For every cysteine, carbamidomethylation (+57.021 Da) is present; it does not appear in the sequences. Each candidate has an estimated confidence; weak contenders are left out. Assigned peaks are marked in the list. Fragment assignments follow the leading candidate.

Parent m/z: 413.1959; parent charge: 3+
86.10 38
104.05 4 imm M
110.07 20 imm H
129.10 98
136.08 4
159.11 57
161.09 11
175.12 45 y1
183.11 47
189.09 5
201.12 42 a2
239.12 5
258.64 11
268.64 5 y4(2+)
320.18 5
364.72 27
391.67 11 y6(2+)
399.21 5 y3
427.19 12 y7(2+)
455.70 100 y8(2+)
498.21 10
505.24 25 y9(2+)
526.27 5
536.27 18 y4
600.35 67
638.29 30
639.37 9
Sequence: EVVGAMDHSHR 0.99
PTMs: none | Formula: C50H80N18O17S | Calculated mass: 1236.5670 Da | Mass error: -0.9 ppm | Intensity explained: 40% | Bonds covered: 7 of 10 | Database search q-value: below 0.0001 | Species: Pseudomonas putida | Neutral mass: 1236.566 Da

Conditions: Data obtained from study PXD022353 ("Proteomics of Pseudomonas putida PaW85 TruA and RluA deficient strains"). Organism: Pseudomonas putida KT2440. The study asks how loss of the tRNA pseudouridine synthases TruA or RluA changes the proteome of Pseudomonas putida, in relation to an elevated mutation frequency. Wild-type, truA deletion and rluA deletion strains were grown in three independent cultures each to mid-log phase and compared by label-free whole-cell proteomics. Conditions of this sample: strain: PaW85 (KT2440 isogenic); material: whole cells; genotype: rluA deletion; medium: M9 glucose + casamino acids; time: mid-log phase. Digestion of the proteins employed trypsin. Note that the instrument was LTQ Orbitrap XL.